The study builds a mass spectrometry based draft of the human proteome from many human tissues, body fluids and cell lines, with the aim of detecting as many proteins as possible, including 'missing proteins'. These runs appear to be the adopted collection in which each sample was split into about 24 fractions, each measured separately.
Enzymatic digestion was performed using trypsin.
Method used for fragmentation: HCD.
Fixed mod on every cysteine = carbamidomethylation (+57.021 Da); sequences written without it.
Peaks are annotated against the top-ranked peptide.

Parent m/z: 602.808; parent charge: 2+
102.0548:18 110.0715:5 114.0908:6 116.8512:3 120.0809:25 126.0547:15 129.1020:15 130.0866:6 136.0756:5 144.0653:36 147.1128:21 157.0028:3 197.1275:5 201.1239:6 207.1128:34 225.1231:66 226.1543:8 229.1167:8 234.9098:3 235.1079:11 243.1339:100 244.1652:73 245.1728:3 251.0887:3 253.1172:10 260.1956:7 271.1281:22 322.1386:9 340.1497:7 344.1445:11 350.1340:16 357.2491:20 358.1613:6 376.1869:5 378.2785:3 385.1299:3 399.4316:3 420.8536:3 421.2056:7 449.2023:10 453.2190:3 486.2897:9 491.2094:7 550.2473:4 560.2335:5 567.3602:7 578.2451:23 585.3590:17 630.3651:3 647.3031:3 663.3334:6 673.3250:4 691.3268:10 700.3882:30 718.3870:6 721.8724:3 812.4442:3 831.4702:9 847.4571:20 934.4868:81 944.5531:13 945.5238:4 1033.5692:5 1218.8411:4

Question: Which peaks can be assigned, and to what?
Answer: 102.0548: immonium E; 120.0809: immonium F; 129.1020: y1-H2O; 130.0866: y1-NH3; 144.0653: a1; 147.1128: y1; 201.1239: internal-VE-CO; 207.1128: internal-SF-CO; 226.1543: y2-H2O; 229.1167: internal-VE; 235.1079: internal-SF; 243.1339: a2; 244.1652: y2; 253.1172: b2-H2O; 271.1281: b2; 340.1497: b3-H2O; 344.1445: internal-DVE; 350.1340: internal-SFD; 357.2491: y3; 358.1613: b3; 449.2023: internal-VSFD; 486.2897: y4; 491.2094: internal-FDVE; 585.3590: y5; 700.3882: y6; 847.4571: y7; 934.4868: y8

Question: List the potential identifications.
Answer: (+42.01)-EVSFDVELPK
Confidence in the match: very strong

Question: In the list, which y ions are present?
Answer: y1, y2, y3, y4, y5, y6, y7 and y8.

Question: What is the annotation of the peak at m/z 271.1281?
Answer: The identity of the m/z 271.1281 peak is b2: the first 2 residues (EV), charge 1+.